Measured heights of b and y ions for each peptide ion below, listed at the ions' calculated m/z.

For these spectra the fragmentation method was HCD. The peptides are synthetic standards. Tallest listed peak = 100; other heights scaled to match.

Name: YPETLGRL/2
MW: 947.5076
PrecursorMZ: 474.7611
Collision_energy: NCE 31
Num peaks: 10
132.102 5 y1
261.123 11 b2
288.203 1 y2
345.224 18 y3
390.166 4 b3
393.229 100 y7^2
458.309 20 y4
559.356 78 y5
688.399 86 y6
785.452 51 y7

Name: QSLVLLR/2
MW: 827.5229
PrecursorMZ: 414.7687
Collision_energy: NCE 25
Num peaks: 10
175.119 14 y1
216.098 6 b2
250.681 4 y4^2
288.203 26 y2
307.223 3 y5^2
329.182 4 b3
401.287 100 y3
500.355 47 y4
613.440 29 y5
700.472 11 y6

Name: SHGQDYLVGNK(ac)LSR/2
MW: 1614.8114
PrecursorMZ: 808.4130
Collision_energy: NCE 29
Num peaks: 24
175.119 5 y1
225.098 100 b2
262.151 7 y2
282.120 16 b3
375.235 4 y3
410.178 13 b4
525.205 21 b5
545.341 5 y4
659.383 6 y5
688.269 16 b6
716.405 57 y6
764.897 29 y13^2
801.353 23 b7
815.473 41 y7
900.421 20 b8
928.557 28 y8
957.442 1 b9
1071.485 1 b10
1091.621 35 y9
1206.648 32 y10
1241.591 3 b11
1334.706 15 y11
1354.675 2 b12
1391.728 93 y12

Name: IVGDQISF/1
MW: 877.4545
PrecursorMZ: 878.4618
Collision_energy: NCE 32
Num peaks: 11
166.086 7 y1
213.160 59 b2
253.118 15 y2
270.181 11 b3
366.202 5 y3
385.208 39 b4
494.261 3 y4
513.267 100 b5
626.351 23 b6
713.383 5 b7
765.378 4 y7